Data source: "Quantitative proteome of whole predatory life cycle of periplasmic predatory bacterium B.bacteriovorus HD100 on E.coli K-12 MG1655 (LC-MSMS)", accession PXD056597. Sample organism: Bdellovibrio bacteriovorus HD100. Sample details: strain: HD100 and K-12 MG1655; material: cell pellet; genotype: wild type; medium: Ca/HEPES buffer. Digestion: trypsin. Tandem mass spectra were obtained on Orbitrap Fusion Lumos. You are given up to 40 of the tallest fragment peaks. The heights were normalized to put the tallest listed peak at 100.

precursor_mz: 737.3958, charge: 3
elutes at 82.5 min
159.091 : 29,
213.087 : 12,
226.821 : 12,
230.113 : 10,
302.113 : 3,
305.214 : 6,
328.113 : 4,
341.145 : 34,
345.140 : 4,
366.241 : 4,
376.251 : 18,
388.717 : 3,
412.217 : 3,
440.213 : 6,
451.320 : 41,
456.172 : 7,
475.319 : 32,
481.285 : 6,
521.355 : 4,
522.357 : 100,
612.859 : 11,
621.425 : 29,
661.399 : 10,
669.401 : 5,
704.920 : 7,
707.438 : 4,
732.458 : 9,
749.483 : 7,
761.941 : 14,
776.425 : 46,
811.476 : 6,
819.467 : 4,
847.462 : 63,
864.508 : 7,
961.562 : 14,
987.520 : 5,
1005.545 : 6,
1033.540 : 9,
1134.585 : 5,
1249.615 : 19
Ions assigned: y1 +K[TMTpro] at 451.32, y2 +A at 522.36, y3 +V at 621.43, y4 +Q at 749.48, y5 +D at 864.51, y6 +P at 961.56, y6 2+ at 481.29, b1 +[TMTpro]-A at 376.25, b2 +V at 475.32, b3 +W at 661.40, b4 +D at 776.43, b5 +A at 847.46, b6 +W at 1033.54, b7 +T at 1134.59, b8 +D at 1249.62, y4-NH3 at 732.46, a5 at 819.47, a6 at 1005.55, DP internal at 213.09, WD internal at 302.11, DPD internal at 328.11, PDQ internal at 341.15, PDQV internal at 440.21, DPDQ internal at 456.17, imm(W) at 159.09, cleaved tag at 305.21
Best hit: [TMTpro]-AVWDAWTDPDQVAK[TMTpro]
Confidence in the match: high
Modified residues: a TMTpro tag on the N-terminus and a TMTpro tag on K14
Formula: C89[13C]14H154N20[15N]4O29
Calculated mass: 2209.1665 Da
Explained intensity: 85%
Bond coverage: 13 of 13
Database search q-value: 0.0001
Protein's organism: Bdellovibrio bacteriovorus
Order not shown by the fragments: none